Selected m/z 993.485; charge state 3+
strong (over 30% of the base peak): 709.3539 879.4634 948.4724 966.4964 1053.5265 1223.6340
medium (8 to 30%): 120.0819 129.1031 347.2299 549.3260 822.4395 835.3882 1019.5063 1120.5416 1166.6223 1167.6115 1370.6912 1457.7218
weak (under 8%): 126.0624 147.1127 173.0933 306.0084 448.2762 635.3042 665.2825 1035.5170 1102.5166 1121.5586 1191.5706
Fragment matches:
147.1127  y(1)
347.2299  y(3)
448.2762  y(4)
549.3260  y(5)
709.3539  y(6)
822.4395  y(7)
879.4634  y(8)
966.4964  y(9)
1053.5265  y(10)
1166.6223  y(11)
1223.6340  y(12)
1370.6912  y(13)
1457.7218  y(14)
635.3042  b(5)
835.3882  b(7)
948.4724  b(8)
1019.5063  b(9)
1120.5416  b(10)
129.1031  y(1)-H2O
1035.5170  y(10)-H2O
173.0933  internal-AT
120.0819  immonium F
Proposed peptide: VKDYEEALATANDTSFGLSSGIC(+57.02)TTSLK (high)
Calculated mass: 2977.4226 Da
Matched intensity: 93%
Bond coverage: 18 of 27
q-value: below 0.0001
Organism: Brucella abortus
Observed mass: 2977.433 Da

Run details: Origin (species): Brucella abortus. Sample conditions: strain: 104-M; material: cells. Enzyme: trypsin. The mass spectrometer was Q Exactive.